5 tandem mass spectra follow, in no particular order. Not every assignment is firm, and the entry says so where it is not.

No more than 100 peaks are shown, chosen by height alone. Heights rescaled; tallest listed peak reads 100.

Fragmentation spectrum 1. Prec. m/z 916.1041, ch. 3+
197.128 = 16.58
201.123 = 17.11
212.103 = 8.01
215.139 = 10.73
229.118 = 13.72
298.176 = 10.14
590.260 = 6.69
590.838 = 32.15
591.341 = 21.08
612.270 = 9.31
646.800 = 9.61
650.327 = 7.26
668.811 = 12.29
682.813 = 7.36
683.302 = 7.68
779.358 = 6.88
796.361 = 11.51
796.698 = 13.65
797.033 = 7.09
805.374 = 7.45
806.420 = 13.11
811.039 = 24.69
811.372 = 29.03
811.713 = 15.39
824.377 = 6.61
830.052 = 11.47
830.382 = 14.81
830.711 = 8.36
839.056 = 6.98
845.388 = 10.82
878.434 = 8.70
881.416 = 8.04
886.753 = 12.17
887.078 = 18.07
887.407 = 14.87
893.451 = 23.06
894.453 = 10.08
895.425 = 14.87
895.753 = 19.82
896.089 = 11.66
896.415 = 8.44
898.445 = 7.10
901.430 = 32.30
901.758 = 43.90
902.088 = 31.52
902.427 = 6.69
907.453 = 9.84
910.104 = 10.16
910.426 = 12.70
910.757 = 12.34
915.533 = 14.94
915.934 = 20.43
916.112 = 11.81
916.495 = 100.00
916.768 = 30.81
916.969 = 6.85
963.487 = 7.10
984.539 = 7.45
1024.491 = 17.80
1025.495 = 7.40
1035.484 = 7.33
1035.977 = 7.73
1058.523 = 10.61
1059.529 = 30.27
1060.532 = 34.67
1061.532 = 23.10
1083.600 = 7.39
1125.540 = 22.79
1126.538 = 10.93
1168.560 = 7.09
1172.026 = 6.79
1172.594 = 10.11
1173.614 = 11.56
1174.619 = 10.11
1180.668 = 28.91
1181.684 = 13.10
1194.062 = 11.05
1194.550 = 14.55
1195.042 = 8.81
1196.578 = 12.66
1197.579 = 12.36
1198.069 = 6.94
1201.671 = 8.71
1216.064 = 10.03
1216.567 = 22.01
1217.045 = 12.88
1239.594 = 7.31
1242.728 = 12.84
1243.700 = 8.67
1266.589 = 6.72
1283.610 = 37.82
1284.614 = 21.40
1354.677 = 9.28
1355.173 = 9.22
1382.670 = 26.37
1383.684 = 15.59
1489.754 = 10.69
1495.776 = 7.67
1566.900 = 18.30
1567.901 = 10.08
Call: no reliable match

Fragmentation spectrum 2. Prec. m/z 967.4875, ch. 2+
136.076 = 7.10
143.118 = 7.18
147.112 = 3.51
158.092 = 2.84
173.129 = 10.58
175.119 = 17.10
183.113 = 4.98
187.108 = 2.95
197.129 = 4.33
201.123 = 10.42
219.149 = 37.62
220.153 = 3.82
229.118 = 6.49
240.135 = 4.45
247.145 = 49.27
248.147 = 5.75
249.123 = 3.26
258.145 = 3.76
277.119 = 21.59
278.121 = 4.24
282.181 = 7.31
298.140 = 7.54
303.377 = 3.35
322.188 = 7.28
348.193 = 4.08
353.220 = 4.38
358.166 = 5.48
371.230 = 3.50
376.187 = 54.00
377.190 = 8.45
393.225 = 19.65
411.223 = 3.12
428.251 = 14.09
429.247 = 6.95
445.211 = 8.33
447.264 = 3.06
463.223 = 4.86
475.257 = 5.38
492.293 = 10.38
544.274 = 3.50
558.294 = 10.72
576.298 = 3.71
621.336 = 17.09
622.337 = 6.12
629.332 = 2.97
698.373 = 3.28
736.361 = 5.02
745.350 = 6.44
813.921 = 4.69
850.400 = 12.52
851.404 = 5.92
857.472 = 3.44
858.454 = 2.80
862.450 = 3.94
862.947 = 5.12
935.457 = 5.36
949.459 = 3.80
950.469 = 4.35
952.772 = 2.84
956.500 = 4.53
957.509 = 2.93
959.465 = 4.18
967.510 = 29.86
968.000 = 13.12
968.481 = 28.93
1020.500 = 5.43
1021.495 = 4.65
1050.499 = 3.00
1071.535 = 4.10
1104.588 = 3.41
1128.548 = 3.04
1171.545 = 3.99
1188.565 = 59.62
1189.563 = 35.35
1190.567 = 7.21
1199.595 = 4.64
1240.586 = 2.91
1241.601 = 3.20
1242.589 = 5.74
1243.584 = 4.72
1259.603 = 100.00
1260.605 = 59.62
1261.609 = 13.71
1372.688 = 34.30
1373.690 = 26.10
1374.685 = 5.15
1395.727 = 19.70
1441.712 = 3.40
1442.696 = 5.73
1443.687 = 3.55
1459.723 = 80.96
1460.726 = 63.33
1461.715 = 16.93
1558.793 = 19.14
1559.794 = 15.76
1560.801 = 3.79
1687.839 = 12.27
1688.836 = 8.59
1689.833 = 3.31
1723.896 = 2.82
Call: VFEVSLAD[Dehydrated]LQNDEVAFR (confidence 0.85)
Peak identities: 158.092 y1-NH3, 173.129 internal SL-CO, 175.119 y1, 183.113 internal SL-H2O, 187.108 internal VS, 201.123 internal SL, 219.149 a2, 220.153 a2+i, 229.118 internal EV, 247.145 b2, 248.147 b2+i, 249.123 internal FE-CO, 277.119 internal FE, 278.121 internal FE+i, 322.188 y2, 348.193 a3, 371.230 internal VSLA, 376.187 b3, 377.190 b3+i, 393.225 y3, 447.264 a4, 463.223 internal FEVS, 475.257 b4, 492.293 y4, 544.274 b5-H2O, 621.336 y5, 622.337 y5+i, 736.361 y6, 850.400 y7, 851.404 y7+i, 956.500 b9, 957.509 b9+i, 1171.545 y10-NH3, 1188.565 y10, 1189.563 y10+i, 1190.567 y10+2i, 1241.601 y11-H2O, 1242.589 y11-NH3, 1243.584 y11-NH3+i, 1259.603 y11, 1260.605 y11+i, 1261.609 y11+2i, 1372.688 y12, 1373.690 y12+i, 1374.685 y12+2i, 1441.712 y13-H2O, 1442.696 b13, 1443.687 b13+i, 1459.723 y13, 1460.726 y13+i, 1558.793 y14, 1559.794 y14+i, 1560.801 y14+2i, 1687.839 y15, 1688.836 y15+i, 1689.833 y15+2i

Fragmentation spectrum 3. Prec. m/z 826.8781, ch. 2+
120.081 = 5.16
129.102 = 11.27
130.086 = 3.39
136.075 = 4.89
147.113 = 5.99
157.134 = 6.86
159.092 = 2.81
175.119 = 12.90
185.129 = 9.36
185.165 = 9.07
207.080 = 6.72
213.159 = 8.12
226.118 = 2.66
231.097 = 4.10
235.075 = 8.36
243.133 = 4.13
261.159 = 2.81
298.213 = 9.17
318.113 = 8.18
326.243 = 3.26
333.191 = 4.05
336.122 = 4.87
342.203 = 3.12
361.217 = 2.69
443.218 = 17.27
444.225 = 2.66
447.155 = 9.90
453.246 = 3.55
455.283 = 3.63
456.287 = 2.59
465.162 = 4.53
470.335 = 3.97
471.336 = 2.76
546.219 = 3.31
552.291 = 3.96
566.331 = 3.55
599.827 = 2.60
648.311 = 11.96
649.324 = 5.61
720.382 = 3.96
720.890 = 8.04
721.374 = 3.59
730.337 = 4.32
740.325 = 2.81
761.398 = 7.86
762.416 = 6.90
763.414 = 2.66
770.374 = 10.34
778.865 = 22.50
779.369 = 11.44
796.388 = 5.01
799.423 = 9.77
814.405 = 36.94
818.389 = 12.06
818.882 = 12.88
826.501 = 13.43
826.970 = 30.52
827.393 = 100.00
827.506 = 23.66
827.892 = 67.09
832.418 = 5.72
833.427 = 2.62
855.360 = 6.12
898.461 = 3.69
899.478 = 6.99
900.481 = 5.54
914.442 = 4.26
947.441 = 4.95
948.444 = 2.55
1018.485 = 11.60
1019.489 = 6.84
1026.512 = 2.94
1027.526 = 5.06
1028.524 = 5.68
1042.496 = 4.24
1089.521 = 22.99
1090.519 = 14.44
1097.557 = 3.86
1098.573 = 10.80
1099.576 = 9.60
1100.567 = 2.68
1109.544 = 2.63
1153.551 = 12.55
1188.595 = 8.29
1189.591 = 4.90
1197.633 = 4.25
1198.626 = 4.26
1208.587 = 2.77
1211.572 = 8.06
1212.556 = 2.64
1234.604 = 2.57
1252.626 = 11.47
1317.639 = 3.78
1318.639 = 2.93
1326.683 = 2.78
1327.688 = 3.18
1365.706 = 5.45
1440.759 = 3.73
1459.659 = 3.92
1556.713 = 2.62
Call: M[Dioxidation]ATEVAADALGEEWK (confidence 0.85)
Peak identities: 129.102 y1-H2O, 130.086 y1-NH3, 147.113 y1, 159.092 imm(W), 207.080 a2, 235.075 b2, 318.113 b3-H2O, 333.191 y2, 336.122 b3, 444.225 y3-H2O, 447.155 b4-H2O, 465.162 b4, 546.219 b5-H2O, 814.405 y7-H2O, 832.418 y7, 833.427 y7+i, 947.441 y8, 948.444 y8+i, 1018.485 y9, 1019.489 y9+i, 1089.521 y10, 1090.519 y10+i, 1188.595 y11, 1189.591 y11+i, 1317.639 y12, 1318.639 y12+i

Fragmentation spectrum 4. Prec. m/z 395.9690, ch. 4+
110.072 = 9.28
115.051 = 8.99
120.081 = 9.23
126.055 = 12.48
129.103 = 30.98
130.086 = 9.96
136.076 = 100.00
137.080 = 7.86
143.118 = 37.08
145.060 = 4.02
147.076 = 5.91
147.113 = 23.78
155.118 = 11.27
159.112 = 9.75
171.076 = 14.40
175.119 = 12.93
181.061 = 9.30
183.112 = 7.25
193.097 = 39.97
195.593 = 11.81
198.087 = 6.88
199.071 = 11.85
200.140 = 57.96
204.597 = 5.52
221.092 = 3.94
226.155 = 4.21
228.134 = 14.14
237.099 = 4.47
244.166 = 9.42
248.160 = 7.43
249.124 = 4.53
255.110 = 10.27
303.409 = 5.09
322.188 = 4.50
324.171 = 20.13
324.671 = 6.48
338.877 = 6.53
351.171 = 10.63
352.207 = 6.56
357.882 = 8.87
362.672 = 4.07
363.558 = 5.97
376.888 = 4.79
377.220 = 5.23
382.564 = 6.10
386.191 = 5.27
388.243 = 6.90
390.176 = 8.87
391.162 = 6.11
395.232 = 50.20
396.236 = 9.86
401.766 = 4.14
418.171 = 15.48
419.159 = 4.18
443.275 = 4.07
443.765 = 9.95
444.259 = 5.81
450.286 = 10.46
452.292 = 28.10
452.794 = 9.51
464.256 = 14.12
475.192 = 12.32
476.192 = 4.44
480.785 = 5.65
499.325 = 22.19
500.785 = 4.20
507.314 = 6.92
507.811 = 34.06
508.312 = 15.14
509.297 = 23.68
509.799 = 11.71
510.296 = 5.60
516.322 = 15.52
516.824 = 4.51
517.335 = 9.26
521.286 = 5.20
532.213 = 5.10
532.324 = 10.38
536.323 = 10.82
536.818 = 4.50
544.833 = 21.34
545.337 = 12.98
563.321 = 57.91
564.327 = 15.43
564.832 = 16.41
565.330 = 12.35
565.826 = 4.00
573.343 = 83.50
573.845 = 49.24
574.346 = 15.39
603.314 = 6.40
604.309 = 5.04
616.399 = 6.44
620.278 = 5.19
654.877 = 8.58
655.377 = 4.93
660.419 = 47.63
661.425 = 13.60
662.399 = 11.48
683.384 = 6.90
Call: QSGYGGQTK[Methyl]PIFRK (confidence 0.90)
Peak identities: 115.051 internal GG, 120.081 imm(F), 129.103 y1-H2O, 130.086 y1-NH3, 136.076 imm(Y), 137.080 imm(Y)+i, 145.060 internal SG, 147.113 y1, 193.097 internal GY-CO, 198.087 b2-H2O, 199.071 b2-NH3, 221.092 internal GY, 226.155 internal TK[Methyl]-H2O, 244.166 internal TK[Methyl], 255.110 b3-H2O, 363.558 y9^3, 382.564 y10^3, 401.766 y6^2, 418.171 b4-H2O, 419.159 b4-NH3, 450.286 y3, 452.292 y7^2, 452.794 y7^2+i, 475.192 b5-H2O, 476.192 b5-H2O+i, 507.314 y8-H2O^2, 507.811 y8-NH3^2, 508.312 y8-NH3^2+i, 516.322 y8^2, 516.824 y8^2+i, 532.213 b6-H2O, 536.323 y9-NH3^2, 544.833 y9^2, 545.337 y9^2+i, 564.832 y10-NH3^2, 565.330 y10-NH3^2+i, 565.826 y10-NH3^2+2i, 573.343 y10^2, 573.845 y10^2+i, 574.346 y10^2+2i, 654.877 y11^2, 655.377 y11^2+i, 660.419 y5, 661.425 y5+i, 683.384 y12^2

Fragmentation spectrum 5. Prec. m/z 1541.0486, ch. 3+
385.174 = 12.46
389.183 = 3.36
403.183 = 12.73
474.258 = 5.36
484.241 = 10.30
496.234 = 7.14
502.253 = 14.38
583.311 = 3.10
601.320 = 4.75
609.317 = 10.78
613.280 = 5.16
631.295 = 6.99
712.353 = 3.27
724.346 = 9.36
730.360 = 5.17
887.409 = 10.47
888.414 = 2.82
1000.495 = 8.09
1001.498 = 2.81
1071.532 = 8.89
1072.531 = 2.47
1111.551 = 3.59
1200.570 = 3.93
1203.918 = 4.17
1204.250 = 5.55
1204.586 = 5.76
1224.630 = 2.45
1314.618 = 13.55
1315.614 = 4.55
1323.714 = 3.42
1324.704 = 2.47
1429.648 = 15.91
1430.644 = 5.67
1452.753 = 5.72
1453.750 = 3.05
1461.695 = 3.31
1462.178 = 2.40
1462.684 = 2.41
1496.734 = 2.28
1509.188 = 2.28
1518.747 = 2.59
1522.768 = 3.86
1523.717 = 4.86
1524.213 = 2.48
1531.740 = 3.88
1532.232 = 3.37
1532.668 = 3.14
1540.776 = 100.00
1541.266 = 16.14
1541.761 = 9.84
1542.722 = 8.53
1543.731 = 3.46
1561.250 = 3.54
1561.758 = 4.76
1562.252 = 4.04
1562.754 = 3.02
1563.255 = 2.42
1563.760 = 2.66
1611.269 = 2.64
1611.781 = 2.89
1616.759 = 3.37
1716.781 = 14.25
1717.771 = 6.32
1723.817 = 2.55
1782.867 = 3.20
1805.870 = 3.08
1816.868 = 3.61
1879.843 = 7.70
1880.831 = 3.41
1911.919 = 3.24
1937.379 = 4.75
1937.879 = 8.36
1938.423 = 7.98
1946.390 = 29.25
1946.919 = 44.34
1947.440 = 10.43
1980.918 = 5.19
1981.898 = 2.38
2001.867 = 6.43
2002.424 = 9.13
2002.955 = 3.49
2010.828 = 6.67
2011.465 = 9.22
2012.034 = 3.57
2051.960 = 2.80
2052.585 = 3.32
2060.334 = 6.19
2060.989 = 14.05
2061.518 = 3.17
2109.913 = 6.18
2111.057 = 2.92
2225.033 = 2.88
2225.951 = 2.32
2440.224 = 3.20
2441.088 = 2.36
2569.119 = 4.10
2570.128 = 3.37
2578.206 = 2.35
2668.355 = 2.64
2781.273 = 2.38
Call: VSDTVVEPYNATLSIHQLVENTDETYC[Carbamidomethyl]IDNEALYDIC[Propionamide]FR (confidence 0.40)
Peak identities: 385.174 b4-H2O, 403.183 b4, 474.258 a5, 484.241 b5-H2O, 496.234 y3, 502.253 b5, 583.311 b6-H2O, 601.320 b6, 609.317 y4, 712.353 b7-H2O, 724.346 y5, 730.360 b7, 887.409 y6, 888.414 y6+i, 1000.495 y7, 1001.498 y7+i, 1071.532 y8, 1072.531 y8+i, 1200.570 y9, 1314.618 y10, 1315.614 y10+i, 1429.648 y11, 1430.644 y11+i, 1542.722 y12, 1543.731 y12+i, 1723.817 y28^2, 1937.379 y32-H2O^2, 1937.879 y32-H2O^2+i, 1946.390 y32^2, 2002.424 y33-NH3^2, 2051.960 y34-NH3^2

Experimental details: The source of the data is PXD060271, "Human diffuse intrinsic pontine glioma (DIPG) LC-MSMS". Origin (species): Homo sapiens. The sample: material: cells; extract: anti-Flag immunoprecipitation. Proteolytic enzyme: trypsin. The measurements used Q Exactive HF as the mass spectrometer and HCD for fragmentation.